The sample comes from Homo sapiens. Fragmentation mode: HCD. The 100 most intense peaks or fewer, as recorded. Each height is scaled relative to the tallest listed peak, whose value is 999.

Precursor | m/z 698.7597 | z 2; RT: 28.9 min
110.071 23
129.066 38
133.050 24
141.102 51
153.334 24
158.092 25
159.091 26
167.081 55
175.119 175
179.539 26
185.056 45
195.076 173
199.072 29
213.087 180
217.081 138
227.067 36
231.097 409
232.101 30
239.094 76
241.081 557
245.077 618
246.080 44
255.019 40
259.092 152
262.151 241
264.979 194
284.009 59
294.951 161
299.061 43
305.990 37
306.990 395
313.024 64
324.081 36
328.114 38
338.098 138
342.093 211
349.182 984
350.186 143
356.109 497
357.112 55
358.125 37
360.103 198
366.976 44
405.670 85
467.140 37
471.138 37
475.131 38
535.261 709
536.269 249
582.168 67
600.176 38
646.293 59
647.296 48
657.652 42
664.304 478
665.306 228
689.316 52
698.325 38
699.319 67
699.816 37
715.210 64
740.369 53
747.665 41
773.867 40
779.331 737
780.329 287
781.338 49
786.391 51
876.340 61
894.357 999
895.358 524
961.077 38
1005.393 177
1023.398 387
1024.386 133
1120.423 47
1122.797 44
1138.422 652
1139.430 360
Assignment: EEDEDDEWSSR
Chance of being right: 99%
PTMs: none; Theoretical neutral mass: 1395.5062 Da; Backbone bonds with an ion: 9 of 10; Source protein: Rap guanine nucleotide exchange factor 5 (RAPGEF5, Q92565); Organism: Homo sapiens; Residues whose order the peaks leave open: none
Fragment ions:
y7	894.357
y3	349.182
y6	779.331
y4	535.261
y9	1138.422
int. ED	245.077
b2-H2O	241.081
y7+i	895.358
b3-H2O	356.109
y5	664.304
a2	231.097
y8	1023.398
y9+i	1139.430
y6+i	780.329
y2	262.151
y5+i	665.306
int. DED-H2O	342.093
int. DED	360.103
y8-H2O	1005.393
y1	175.119
b2	259.092
y3+i	350.186
int. ED-CO	217.081
b6-H2O	715.210
y7-H2O	876.340
y5-H2O	646.293
b3-H2O+i	357.112
y6+2i	781.338
y5-H2O+i	647.296
y9-H2O	1120.423
int. ED+i	246.080
int. DEDD	475.131
b5-H2O	600.176
int. ED-H2O	227.067
a2+i	232.101
immonium W	159.091
y1-NH3	158.092